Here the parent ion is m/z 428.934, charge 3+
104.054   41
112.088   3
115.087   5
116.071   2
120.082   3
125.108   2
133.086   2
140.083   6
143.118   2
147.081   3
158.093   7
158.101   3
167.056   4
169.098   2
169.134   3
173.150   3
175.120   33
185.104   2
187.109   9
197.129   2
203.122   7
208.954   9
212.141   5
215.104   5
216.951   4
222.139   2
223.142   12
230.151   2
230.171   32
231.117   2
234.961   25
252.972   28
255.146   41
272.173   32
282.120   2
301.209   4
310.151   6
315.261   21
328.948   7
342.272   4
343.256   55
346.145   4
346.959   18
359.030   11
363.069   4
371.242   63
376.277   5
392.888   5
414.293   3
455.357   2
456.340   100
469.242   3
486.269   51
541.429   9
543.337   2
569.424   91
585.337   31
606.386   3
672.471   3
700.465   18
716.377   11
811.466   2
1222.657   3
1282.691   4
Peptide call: [TMT6plex]-ILLMVDVPR
Est. probability: 0.99
Elemental formula: C56[13C]4H106N13[15N]O14S
Theoretical neutral mass: 1283.7838 Da
Intensity explained: 76%
Backbone bonds with an ion: 8 of 8
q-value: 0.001
Protein: Conserved hypothetical membrane protein (H16_B0060, Q0K558)
Location: 132-140
Protein's organism: Cupriavidus necator
Residues the ladder does not order: none
Annotated peaks:
104.05	imm M
112.09	imm R-NH3
158.09	y1-NH3+
169.13	int VP-CO
175.12	y1+
187.11	int VD-CO
197.13	int VP
203.12	int MV-CO
215.10	int VD
230.17	cleaved tag
231.12	int MV
255.15	y2-NH3+
272.17	y2+
315.26	a1+
343.26	b1+
346.15	int MVD
371.24	y3+
456.34	b2+
469.24	y4-NH3+
486.27	y4+
541.43	a3+
569.42	b3+
585.34	y5+
672.47	a4+
700.47	b4+
716.38	y6+

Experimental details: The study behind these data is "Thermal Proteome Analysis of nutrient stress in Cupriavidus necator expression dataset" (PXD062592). This sample is of Cupriavidus necator H16 origin. Sample conditions: strain: H16; material: cells. Proteins were subjected to digestion with trypsin. Which instrument? Q Exactive. These are deconvoluted peaks, so an ion of higher charge, the precursor included, can appear at its 1+ m/z.